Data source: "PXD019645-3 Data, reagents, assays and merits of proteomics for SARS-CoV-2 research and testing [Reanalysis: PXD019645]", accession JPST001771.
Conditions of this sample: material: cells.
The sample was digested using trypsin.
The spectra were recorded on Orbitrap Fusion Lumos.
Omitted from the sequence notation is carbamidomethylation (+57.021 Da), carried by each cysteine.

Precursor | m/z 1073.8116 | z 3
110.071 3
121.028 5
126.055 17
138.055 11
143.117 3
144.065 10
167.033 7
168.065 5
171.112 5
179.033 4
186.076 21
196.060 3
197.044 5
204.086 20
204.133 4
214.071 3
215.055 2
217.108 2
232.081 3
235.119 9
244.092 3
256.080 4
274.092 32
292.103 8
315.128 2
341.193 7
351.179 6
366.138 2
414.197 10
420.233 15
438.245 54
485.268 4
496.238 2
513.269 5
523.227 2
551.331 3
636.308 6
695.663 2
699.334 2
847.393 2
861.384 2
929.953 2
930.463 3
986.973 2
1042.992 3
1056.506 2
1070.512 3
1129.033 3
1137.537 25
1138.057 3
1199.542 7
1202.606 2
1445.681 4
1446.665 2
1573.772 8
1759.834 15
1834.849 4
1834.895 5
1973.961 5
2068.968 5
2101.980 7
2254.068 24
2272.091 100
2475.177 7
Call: VAENVADKNEEPSSNHIPHGK + O-linked sugar of composition HexNAc1Hex1NeuAc2 (+947.323 Da) (site open)
Confidence: 90%
Other candidates: nothing close
Measured neutral mass: 3218.413 Da
Fragment ions:
2272.091	Y0
438.245	y4
274.092	oxonium NeuAc-H2O
186.076	oxonium HexNAc-H2O
204.086	oxonium HexNAc
420.233	y4-H2O
1759.834	y16
138.055	oxonium HexNAc fragment
144.065	oxonium HexNAc fragment
414.197	b4
235.119	internal-PH
292.103	oxonium NeuAc
1573.772	y14
2475.177	Y1
2101.980	y19
341.193	y3
1199.542	b11
636.308	internal-PSSNHI
168.065	oxonium HexNAc-2H2O
171.112	b2
513.269	b5
2068.968	b19
1445.681	y13
1834.849	b17
204.133	y2
485.268	a5
143.117	a2
1070.512	b10
244.092	internal-EN
1042.992	y19-NH3^2+
551.331	y5
110.071	Imm-H
366.138	oxonium HexHexNAc
523.227	internal-PSSNH
1202.606	y11
699.334	b7
986.973	y18^2+
496.238	b5-NH3
315.128	internal-AEN
861.384	b16^2+
929.953	y17^2+
1056.506	y10-NH3